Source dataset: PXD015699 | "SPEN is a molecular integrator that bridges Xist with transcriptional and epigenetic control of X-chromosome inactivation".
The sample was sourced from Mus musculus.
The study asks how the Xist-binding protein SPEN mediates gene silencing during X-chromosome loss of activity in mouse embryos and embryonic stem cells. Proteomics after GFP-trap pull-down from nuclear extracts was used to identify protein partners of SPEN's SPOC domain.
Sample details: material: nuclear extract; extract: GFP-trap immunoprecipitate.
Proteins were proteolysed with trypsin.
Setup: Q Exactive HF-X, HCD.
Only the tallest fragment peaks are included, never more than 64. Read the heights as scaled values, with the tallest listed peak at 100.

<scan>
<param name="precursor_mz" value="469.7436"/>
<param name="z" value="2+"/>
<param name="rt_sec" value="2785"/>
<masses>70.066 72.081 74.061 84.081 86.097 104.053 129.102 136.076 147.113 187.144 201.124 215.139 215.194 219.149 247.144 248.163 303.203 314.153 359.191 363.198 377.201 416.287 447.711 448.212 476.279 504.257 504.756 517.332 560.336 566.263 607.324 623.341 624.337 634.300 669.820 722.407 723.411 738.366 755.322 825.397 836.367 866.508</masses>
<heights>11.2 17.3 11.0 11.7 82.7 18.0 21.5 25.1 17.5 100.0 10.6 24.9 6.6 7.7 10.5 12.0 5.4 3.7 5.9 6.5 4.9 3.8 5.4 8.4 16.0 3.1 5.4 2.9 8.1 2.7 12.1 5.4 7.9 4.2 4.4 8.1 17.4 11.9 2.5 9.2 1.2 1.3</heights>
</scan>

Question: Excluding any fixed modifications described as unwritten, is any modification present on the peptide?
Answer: Modifications to report: none.

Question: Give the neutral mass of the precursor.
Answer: 937.473 Da [(m/z − 1.00728) × 2].

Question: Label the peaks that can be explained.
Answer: 363.198 (y(3)+ +STR) | 476.279 (y(4)+ +L) | 607.324 (y(5)+ +M) | 738.366 (y(6)+ +M) | 825.397 (y(7)+ +S) | 201.124 (b(2)+ +LS) | 314.153 (b(3)-H2O+) | 74.061 (Imm-T) | 86.097 (Imm-L/I) | 104.053 (Imm-M)

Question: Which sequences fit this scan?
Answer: LSMMLSTR (99%)

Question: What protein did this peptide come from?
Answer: General transcription factor 3C polypeptide 1 (Gtf3c1, Q8K284), residues 262 to 269.

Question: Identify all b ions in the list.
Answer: b2.